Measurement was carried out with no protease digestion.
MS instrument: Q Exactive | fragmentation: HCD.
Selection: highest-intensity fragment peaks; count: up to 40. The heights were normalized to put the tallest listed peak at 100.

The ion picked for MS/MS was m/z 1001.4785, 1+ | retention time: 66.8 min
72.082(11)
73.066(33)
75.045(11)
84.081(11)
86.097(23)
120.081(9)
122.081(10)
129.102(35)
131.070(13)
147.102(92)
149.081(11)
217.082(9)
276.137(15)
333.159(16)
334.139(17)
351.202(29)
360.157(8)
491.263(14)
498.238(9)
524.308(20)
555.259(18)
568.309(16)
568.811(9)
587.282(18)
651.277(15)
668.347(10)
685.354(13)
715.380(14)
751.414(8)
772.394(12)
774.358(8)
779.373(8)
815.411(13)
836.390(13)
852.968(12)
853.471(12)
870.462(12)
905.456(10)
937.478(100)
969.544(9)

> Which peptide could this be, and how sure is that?
* GEFLGM(ox)KGF [near certain, 99%]

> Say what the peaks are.
imm K-17 84.081
imm L/I 86.097
imm F 120.081
internal GM(ox)K 333.159
b3 334.139
y3 351.202
y5-64 491.263
y4 498.238
y5 555.259
b6-64 587.282
b6 651.277
y6 668.347
b7-64 715.380
y7-64 751.414
b8-64 772.394
b7 779.373
y7 815.411
b8 836.390
precursor-64 937.478

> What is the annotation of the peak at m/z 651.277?
The peak at m/z 651.277 belongs to b6, i.e. the first 6 residues (GEFLGM), charge 1+.

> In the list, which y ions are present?
y3, y4, y5, y6 and y7.

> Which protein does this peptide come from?
Protein YIPF3 (YIPF3, Q9GZM5), residues 77 to 85.